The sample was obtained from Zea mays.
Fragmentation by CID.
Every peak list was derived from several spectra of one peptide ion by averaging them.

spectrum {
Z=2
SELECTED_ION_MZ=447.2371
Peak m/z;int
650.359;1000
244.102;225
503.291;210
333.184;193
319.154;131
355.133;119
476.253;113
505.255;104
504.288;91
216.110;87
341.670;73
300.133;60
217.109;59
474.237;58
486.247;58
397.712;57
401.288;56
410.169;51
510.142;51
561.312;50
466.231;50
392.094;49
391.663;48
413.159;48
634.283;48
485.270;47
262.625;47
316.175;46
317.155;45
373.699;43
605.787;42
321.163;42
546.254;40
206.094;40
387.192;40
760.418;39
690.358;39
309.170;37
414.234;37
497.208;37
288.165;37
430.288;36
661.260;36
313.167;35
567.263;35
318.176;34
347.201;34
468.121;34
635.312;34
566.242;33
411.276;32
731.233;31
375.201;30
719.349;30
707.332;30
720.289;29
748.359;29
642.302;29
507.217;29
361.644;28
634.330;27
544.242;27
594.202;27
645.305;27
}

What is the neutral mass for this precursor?
The expression (m/z − 1.00728) × 2 evaluates to 892.460 Da.

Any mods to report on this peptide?
Negative.

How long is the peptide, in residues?
Residue count: 7.

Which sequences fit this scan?
  GWFGLWK [strong]

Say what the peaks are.
216.110: a2 | 244.102: b2 | 316.175: y2-NH3 | 318.176: internal FGL | 333.184: y2 | 503.291: y4 | 504.288: y4 iso1 | 650.359: y5

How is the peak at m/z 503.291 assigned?
m/z 503.291 is labelled y4, which refers to the last 4 residues (GLWK), charge 1+.

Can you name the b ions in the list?
b2.